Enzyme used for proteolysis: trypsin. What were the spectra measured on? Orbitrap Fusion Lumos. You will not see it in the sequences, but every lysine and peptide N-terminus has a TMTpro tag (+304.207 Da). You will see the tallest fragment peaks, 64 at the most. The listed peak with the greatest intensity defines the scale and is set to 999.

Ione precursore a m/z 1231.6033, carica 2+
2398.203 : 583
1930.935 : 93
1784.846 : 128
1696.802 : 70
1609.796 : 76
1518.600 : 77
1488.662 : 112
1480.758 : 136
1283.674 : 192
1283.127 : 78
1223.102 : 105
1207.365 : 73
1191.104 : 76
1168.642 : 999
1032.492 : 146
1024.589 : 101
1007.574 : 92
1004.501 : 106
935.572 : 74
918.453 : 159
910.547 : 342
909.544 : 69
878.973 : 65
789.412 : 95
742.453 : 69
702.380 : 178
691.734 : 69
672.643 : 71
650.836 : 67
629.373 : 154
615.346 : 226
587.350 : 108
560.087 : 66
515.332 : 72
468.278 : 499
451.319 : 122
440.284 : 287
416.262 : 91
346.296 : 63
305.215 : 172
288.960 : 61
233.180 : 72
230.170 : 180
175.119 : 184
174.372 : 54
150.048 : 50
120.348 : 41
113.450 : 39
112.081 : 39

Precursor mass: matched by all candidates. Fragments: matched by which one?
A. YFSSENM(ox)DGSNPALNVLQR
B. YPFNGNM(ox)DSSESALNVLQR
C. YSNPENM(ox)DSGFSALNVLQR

Answer A: YFSSENM(ox)DGSNPALNVLQR.

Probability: 99%
Fragment matches: y(11) (1168.642), b(1) (468.278), y(8) (910.547), a(1) (440.284), b(2) (615.346), y(12) (1283.674), y(1) (175.119), b(3) (702.380), whole tag (305.215), b(5) (918.453), y(5) (629.373), b(6) (1032.492), y(14)-64 (1480.758), b(11)-64 (1488.662), a(2) (587.350), a(6) (1004.501), y(9) (1024.589), b(4) (789.412), y(18)-64 (1930.935), y(3) (416.262), y(15)-64 (1609.796), y(4) (515.332), y(6) (742.453)